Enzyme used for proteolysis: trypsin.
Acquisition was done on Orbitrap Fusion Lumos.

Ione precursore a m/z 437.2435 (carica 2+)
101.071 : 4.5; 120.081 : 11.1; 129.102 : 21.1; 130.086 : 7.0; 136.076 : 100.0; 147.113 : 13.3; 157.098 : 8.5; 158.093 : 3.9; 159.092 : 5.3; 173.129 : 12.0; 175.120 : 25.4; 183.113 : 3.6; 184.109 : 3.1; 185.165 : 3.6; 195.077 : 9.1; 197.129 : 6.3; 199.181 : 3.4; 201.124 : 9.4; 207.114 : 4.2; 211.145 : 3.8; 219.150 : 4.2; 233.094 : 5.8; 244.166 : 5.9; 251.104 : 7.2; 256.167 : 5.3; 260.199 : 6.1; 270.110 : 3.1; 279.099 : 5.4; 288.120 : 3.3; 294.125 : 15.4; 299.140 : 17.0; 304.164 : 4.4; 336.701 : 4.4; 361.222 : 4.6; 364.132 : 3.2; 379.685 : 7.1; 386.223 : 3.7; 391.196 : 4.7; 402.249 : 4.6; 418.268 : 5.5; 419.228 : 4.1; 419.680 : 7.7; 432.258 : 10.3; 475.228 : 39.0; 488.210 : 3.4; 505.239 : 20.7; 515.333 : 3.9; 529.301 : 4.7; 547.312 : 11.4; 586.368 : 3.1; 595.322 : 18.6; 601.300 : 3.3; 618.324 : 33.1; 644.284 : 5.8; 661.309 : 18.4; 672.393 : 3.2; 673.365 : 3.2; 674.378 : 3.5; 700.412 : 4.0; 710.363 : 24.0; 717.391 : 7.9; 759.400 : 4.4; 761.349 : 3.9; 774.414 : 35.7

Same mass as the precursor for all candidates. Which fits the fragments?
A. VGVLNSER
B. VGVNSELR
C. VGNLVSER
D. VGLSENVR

A = VGVLNSER.

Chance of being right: 0.99
Matched peaks: 129.102 a2, 157.098 b2, 158.093 y1-NH3, 175.120 y1, 256.167 b3, 304.164 y2, 391.196 y3, 488.210 y4-NH3, 505.239 y4, 601.300 y5-NH3, 618.324 y5, 717.391 y6, 774.414 y7